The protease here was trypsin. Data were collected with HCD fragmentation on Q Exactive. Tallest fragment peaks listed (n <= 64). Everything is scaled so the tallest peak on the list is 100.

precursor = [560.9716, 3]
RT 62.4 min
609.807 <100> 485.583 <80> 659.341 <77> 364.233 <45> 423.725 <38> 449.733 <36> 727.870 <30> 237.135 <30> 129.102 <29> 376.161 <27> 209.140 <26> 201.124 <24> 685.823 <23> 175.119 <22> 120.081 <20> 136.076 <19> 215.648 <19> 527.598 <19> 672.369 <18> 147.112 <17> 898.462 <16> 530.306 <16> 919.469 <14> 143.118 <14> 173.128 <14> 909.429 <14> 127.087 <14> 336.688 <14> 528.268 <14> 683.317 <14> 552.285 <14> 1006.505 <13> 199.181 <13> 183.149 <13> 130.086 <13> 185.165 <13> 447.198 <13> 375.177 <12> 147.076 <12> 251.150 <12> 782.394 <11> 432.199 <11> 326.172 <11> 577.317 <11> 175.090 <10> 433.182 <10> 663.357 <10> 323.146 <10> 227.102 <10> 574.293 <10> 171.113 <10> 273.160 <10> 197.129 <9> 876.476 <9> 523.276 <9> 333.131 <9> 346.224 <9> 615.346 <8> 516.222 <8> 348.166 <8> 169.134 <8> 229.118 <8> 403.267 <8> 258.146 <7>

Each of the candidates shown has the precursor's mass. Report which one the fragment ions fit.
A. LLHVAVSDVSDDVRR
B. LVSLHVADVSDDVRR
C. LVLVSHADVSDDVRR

(A)

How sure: 0.99
Explained peaks: 609.807 y11++, 485.583 y13+++, 659.341 y12++, 364.233 b3+, 423.725 y7++, 727.870 y13++, 175.119 y1+, 215.648 y3++, 199.181 a2+, 574.293 y10++, 273.160 y4++, 523.276 y14+++, 346.224 b3-H2O+, 258.146 int AVS